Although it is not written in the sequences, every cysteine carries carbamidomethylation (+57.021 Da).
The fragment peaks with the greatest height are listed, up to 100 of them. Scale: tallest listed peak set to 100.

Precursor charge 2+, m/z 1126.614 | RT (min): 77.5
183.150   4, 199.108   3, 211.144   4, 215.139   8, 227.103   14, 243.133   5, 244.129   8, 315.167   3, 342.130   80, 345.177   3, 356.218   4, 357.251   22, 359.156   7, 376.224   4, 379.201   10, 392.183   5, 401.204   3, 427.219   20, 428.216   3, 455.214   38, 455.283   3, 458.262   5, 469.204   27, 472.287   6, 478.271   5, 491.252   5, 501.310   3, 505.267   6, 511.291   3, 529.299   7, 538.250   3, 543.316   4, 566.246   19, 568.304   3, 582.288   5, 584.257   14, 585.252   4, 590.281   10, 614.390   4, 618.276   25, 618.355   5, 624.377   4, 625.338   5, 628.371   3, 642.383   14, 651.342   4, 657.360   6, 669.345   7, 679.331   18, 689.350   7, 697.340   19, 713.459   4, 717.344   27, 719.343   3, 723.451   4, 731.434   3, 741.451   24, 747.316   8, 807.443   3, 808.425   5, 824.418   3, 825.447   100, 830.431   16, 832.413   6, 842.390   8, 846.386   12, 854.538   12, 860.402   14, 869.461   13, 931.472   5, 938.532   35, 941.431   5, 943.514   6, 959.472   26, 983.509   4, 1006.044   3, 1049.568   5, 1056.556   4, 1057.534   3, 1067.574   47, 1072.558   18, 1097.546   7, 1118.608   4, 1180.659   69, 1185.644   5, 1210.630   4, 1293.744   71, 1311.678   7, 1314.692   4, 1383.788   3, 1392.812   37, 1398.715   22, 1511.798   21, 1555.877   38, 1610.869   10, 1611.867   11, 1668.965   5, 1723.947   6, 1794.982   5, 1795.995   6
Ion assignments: 183.150 is internal-LP-CO, 199.108 is internal-PE-CO, 211.144 is internal-LP, 215.139 is a2, 227.103 is internal-PE, 243.133 is b2, 342.130 is internal-PED, 356.218 is internal-IIE, 357.251 is y3, 376.224 is internal-IYV, 392.183 is internal-DIY, 455.214 is internal-LPED, 455.283 is internal-VIIE, 469.204 is internal-PANAD, 491.252 is internal-DIYV, 543.316 is y5, 566.246 is b5-H2O, 584.257 is b5, 585.252 is b5 iso1, 618.276 is internal-PEDIY, 657.360 is y6, 669.345 is a6, 679.331 is b6-H2O, 697.340 is b6, 717.344 is internal-PEDIYV, 807.443 is y8-H2O, 808.425 is y8-NH3, 825.447 is y8, 832.413 is a7, 842.390 is b7-H2O, 860.402 is b7, 931.472 is a8, 938.532 is y9, 959.472 is b8, 1049.568 is y10-H2O, 1067.574 is y10, 1072.558 is b9, 1180.659 is y11, 1185.644 is b10, 1293.744 is y12, 1314.692 is b11, 1392.812 is y13, 1555.877 is y14, 1668.965 is y15
Matches:
#1 ELPEDIYVIIEIPANADPIK [very high]
Mods: none
Formula: C104H166N22O33
Monoisotopic mass: 2251.1988 Da
Bond coverage: 12 of 19
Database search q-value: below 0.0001
Organism: Photorhabdus laumondii
Order not fixed by the main ion series: E1-L2, P3-D5, P13-A14, A16-D17, P18-K20

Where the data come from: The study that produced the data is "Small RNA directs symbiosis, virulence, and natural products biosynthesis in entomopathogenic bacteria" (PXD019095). Taxon: Photorhabdus laumondii. enzyme=trypsin. Spectra from Q Exactive.